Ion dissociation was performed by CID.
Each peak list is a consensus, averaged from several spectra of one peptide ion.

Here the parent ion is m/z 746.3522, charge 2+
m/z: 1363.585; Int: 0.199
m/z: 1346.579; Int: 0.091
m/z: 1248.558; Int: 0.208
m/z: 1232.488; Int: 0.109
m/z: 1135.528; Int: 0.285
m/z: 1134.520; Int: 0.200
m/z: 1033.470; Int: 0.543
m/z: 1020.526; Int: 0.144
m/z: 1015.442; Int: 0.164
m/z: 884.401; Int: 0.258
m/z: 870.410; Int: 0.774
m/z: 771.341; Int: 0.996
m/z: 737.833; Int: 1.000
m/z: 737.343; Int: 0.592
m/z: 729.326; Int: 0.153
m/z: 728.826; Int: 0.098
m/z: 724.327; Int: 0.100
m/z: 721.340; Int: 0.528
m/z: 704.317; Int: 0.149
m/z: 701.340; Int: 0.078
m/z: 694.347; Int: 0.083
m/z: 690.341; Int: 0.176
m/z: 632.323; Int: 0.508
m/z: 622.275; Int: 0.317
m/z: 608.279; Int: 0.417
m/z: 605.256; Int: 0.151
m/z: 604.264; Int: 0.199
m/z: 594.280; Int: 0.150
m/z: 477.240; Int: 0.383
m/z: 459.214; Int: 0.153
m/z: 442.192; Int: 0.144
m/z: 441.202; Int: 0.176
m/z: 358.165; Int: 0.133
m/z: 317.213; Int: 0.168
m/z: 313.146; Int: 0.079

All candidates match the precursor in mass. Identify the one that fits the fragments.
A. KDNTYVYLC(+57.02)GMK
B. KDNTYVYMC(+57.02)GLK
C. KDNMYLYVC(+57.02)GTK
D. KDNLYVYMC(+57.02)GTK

KDNTYVYMC(+57.02)GLK (B).

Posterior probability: 0.99
Fragment matches: p-NH3^2 at 737.833, y6 at 771.341, y7 at 870.410, p-H2O^2 at 737.343, y8 at 1033.470, b6 at 721.340, y5 at 608.279, y4 at 477.240, b5 at 622.275, b7 at 884.401, y10 at 1248.558, y9 at 1134.520, y11 at 1363.585, b5-H2O at 604.264, b4-H2O at 441.202, y3 at 317.213, b8 at 1015.442, b4 at 459.214, a5 at 594.280, b6-NH3 at 704.317, b3 at 358.165, b10 at 1232.488